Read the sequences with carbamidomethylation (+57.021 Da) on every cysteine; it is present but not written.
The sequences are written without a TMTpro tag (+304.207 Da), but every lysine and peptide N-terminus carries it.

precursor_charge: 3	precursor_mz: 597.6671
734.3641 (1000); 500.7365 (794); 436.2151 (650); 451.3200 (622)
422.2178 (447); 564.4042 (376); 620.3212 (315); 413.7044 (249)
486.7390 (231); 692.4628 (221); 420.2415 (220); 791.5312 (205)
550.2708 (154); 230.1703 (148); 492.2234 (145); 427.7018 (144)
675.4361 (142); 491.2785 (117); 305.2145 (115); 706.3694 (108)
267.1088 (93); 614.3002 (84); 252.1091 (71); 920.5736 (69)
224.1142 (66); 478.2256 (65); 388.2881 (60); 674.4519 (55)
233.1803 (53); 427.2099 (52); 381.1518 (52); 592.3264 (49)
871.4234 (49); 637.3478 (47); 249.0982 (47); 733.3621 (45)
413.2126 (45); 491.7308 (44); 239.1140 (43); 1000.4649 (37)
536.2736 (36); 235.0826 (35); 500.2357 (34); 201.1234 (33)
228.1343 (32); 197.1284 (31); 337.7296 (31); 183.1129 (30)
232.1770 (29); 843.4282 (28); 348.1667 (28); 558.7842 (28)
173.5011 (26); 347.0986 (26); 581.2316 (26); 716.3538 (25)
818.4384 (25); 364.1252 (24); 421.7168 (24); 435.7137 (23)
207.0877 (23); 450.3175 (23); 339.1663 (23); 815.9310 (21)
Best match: DAENHEVQLK [very strong]
Modified residues: only the fixed ones
Error: -1.4 ppm
Matched intensity: 76%
Bonds covered: 9 of 9
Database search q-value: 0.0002
Source protein: Nuclear migration protein nudC (Nudc, Q63525)
Protein's organism: Rattus norvegicus
Peak assignments: 451.32 (y1), 564.40 (y2), 692.46 (y3), 791.53 (y4), 920.57 (y5), 420.24 (b1), 491.28 (b2), 620.32 (b3), 734.36 (b4), 871.42 (b5), 436.22 (b5 2+), 1000.46 (b6), 500.74 (b6 2+), 550.27 (b7 2+), 614.30 (b8 2+), 674.45 (y3-H2O), 675.44 (y3-NH3), 716.35 (b4-H2O), 427.21 (b5-H2O 2+), 427.70 (b5-NH3 2+), 491.73 (b6-H2O 2+), 492.22 (b6-NH3 2+), 592.33 (a3), 706.37 (a4), 843.43 (a5), 224.11 (NH-CO internal), 228.13 (VQ internal), 239.11 (HE-CO internal), 249.10 (HE-H2O internal), 252.11 (NH internal), 267.11 (HE internal), 381.15 (ENH internal), 305.21 (cleaved tag)

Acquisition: The sample was taken from Rattus norvegicus. Experimental condition: material: whole brain. Digest: trypsin. Spectra from Orbitrap Fusion, fragmentation method HCD.